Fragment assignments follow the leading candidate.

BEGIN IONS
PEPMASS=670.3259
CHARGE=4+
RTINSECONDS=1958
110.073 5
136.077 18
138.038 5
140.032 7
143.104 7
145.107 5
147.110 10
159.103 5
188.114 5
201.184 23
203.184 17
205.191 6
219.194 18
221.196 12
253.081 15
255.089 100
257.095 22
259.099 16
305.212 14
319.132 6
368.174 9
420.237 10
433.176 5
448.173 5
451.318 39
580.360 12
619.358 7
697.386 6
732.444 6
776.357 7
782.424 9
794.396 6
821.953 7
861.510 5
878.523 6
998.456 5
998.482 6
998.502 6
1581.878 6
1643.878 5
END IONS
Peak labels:
451.32	y1
136.08	imm(Y)
305.21	intact tag
420.24	b1
794.40	b5
998.48	b7
697.39	y3
Sequences that fit:
1) [iTRAQ8plex]-DSEGTFGIVDYTNYDDMK[iTRAQ8plex] [strong, 90%]
Molecular formula: C103[13C]14H176N26[15N]2O41S
Calculated mass: 2677.2679 Da
Share of listed intensity explained: 20%
Cleavages seen: 5 of 17
Measured neutral mass: 2677.274 Da
Order not shown by the fragments: S2-T5, F6-G7, I8-D15, D16-M17

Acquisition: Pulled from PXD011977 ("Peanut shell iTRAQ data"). This one is from Arachis hypogaea. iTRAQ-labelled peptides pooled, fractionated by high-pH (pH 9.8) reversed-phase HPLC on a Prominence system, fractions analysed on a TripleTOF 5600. Sample details: run type: fraction series; material: shell; extract: high-pH reversed-phase peptide fraction; itraq channels: mixed treatment conditions. Cleaved with trypsin. Tandem mass spectra were obtained on TripleTOF 5600.